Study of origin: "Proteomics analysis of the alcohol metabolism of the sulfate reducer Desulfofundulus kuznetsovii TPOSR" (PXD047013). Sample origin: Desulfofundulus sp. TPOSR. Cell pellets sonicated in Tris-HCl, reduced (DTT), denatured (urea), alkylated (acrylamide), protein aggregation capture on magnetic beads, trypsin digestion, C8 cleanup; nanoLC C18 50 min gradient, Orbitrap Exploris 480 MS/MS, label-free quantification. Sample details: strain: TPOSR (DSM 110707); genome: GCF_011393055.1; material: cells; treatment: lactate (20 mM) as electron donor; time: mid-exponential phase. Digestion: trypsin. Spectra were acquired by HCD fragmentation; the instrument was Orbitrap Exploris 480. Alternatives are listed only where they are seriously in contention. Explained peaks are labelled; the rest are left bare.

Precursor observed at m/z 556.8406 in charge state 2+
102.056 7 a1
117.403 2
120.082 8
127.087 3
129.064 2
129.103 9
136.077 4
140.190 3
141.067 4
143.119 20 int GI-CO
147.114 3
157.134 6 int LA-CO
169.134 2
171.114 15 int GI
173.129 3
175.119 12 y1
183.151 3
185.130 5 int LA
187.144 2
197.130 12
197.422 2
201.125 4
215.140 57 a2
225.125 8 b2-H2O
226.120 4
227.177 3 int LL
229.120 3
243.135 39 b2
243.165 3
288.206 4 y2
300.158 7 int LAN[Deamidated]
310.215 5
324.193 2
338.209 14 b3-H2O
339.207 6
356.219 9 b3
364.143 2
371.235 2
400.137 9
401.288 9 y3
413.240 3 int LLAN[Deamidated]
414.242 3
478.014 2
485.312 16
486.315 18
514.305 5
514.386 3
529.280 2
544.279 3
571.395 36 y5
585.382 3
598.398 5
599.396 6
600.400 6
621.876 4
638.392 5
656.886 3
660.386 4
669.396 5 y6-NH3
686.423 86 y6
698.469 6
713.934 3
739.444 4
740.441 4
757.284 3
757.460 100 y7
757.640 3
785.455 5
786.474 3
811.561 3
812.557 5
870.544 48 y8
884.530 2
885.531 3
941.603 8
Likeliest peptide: ELLAN[Deamidated]GILIR - firm
Modifications: deamidation on N5 | Molecular formula: C50H89N13O15 | Intensity explained: 67% | Bonds covered: 7 of 9 | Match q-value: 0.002 | Measured neutral mass: 1111.667 Da | Order taken from the database: E1-L2, G6-I7